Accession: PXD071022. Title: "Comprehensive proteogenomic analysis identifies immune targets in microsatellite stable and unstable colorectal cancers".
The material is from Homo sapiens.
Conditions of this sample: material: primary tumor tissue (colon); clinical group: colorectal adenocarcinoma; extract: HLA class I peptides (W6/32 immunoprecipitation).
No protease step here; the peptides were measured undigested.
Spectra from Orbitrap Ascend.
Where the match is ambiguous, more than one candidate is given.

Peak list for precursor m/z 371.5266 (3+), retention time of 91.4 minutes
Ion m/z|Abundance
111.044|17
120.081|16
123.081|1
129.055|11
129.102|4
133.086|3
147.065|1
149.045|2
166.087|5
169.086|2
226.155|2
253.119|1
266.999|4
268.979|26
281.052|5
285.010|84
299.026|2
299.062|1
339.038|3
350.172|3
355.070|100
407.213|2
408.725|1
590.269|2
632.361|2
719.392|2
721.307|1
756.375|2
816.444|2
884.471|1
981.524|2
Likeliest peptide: MPKFKMPSF - 0.90
PTMs: none | Error: +1.9 ppm | Cleavages seen: 7 of 8 | From protein: Protein AHNAK2 (AHNAK2, Q8IVF2) | Measured neutral mass: 1111.558 Da | Order taken from the database: F4-K5
Fragment ions: 166.087 (y1 +F) | 253.119 (y2 +S) | 350.172 (y3 +P) | 756.375 (y6 +FKM) | 884.471 (y7 +K) | 981.524 (y8 +P) | 632.361 (b5) | 120.081 (imm(F))